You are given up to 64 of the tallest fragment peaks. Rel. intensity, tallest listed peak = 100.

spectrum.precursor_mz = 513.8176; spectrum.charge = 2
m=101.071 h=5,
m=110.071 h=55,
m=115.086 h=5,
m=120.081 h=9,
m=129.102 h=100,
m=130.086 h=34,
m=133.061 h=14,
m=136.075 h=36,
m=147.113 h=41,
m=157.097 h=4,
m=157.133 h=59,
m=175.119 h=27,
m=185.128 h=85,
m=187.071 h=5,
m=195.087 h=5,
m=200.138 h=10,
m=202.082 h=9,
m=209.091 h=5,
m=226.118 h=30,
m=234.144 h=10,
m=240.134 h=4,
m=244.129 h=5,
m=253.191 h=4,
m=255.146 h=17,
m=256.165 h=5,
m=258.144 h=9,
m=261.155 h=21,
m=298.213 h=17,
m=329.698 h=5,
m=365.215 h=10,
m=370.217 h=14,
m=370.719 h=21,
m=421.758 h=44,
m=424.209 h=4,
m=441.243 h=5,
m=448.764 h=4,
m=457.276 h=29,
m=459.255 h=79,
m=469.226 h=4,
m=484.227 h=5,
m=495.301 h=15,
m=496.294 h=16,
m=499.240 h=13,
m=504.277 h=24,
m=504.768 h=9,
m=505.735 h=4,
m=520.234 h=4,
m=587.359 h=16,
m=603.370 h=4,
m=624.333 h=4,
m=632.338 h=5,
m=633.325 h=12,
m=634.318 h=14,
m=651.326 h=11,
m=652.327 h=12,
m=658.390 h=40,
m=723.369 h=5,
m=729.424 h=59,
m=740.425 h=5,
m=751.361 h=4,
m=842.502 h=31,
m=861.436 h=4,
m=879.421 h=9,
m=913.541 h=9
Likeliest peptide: LALAAKPQSK
Reliability: secure, 99%
Runners-up: none
Formula: C46H83N13O13
Theoretical neutral mass: 1025.6233 Da
Precursor error: -2.6 ppm
Cleavages seen: 7 of 9
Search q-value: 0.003
Cleavage: one end was not made by the enzyme
Residues the ladder does not order: A5-K6, P7-Q8
Peak annotations:
m=101.071 h=5 imm Q,
m=110.071 h=55 unassigned,
m=115.086 h=5 unassigned,
m=120.081 h=9 unassigned,
m=129.102 h=100 y(1)-H2O,
m=130.086 h=34 y(1)-NH3,
m=133.061 h=14 unassigned,
m=136.075 h=36 unassigned,
m=147.113 h=41 y(1),
m=157.097 h=4 unassigned,
m=157.133 h=59 a(2),
m=175.119 h=27 unassigned,
m=185.128 h=85 b(2),
m=187.071 h=5 unassigned,
m=195.087 h=5 unassigned,
m=200.138 h=10 internal AK,
m=202.082 h=9 unassigned,
m=209.091 h=5 unassigned,
m=226.118 h=30 internal PQ,
m=234.144 h=10 y(2),
m=240.134 h=4 unassigned,
m=244.129 h=5 unassigned,
m=253.191 h=4 unassigned,
m=255.146 h=17 unassigned,
m=256.165 h=5 internal ALA,
m=258.144 h=9 unassigned,
m=261.155 h=21 unassigned,
m=298.213 h=17 b(3),
m=329.698 h=5 y(6)²⁺,
m=365.215 h=10 y(7)²⁺,
m=370.217 h=14 unassigned,
m=370.719 h=21 unassigned,
m=421.758 h=44 y(8)²⁺,
m=424.209 h=4 unassigned,
m=441.243 h=5 y(4)-H2O,
m=448.764 h=4 y(9)-NH3²⁺,
m=457.276 h=29 y(9)²⁺,
m=459.255 h=79 y(4),
m=469.226 h=4 unassigned,
m=484.227 h=5 unassigned,
m=495.301 h=15 unassigned,
m=496.294 h=16 unassigned,
m=499.240 h=13 unassigned,
m=504.277 h=24 unassigned,
m=504.768 h=9 unassigned,
m=505.735 h=4 unassigned,
m=520.234 h=4 unassigned,
m=587.359 h=16 unassigned,
m=603.370 h=4 unassigned,
m=624.333 h=4 unassigned,
m=632.338 h=5 unassigned,
m=633.325 h=12 unassigned,
m=634.318 h=14 unassigned,
m=651.326 h=11 unassigned,
m=652.327 h=12 unassigned,
m=658.390 h=40 y(6),
m=723.369 h=5 unassigned,
m=729.424 h=59 y(7),
m=740.425 h=5 unassigned,
m=751.361 h=4 unassigned,
m=842.502 h=31 y(8),
m=861.436 h=4 unassigned,
m=879.421 h=9 unassigned,
m=913.541 h=9 y(9)

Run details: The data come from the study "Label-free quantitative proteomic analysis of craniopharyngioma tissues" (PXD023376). Species: Homo sapiens. The sample: material: tumor tissue; clinical group: papillary craniopharyngioma. The proteins were cleaved with trypsin. Data were collected with HCD fragmentation on Q Exactive Plus.